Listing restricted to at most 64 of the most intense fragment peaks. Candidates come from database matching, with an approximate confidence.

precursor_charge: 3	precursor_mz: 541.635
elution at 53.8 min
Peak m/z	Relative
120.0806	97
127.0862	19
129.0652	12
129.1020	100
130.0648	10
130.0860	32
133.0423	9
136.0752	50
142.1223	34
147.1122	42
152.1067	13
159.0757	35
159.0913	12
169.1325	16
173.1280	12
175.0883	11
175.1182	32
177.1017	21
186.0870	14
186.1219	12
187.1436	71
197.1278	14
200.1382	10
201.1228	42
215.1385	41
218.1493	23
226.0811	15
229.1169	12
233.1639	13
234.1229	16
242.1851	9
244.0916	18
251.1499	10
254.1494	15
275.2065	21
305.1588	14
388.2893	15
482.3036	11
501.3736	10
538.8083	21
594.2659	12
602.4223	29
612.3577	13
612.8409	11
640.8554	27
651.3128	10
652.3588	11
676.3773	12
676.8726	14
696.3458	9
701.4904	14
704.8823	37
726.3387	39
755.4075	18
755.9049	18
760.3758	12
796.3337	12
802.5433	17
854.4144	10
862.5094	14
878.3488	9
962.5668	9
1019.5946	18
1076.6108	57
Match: LTGAGFGGC[Carbamidomethyl]TVTLLKK
Confidence: 99%
Modifications: carbamidomethylation on C9 | Calculated monoisotopic mass: 1621.8862 Da | Bonds covered: 14 of 15 | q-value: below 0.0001 | Precursor neutral mass: 1621.883 Da | Stretches of unproven order: G5-F6
Fragment annotation: y1-H2O 129.1020; immonium F 120.0806; a2 187.1436; y10 1076.6108; y1 147.1122; internal TV 201.1228; b2 215.1385; y14^2 704.8823; internal TG 159.0757; y1-NH3 130.0860; y5 602.4223; y12^2 640.8554; y10^2 538.8083; y2 275.2065; y15^2+i 755.9049; y9 1019.5946; y15^2 755.4075; y7 802.5433; y3 388.2893; b3-H2O 254.1494; b2-H2O 197.1278; internal GAG 186.0870; y13^2+i 676.8726; y6 701.4904; y13^2 676.3773; internal TV-CO 173.1280; internal GA 129.0652; y4 501.3736; y8 962.5668; internal LK 242.1851; immonium C(cam) 133.0423

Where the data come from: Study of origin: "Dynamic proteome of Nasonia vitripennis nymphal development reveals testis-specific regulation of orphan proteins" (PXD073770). The sample was sourced from Nasonia vitripennis. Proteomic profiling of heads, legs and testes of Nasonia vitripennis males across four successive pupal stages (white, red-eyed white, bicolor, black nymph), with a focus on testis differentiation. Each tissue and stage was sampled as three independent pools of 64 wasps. The digest was prepared with trypsin. The mass spectrometer was Q Exactive HF.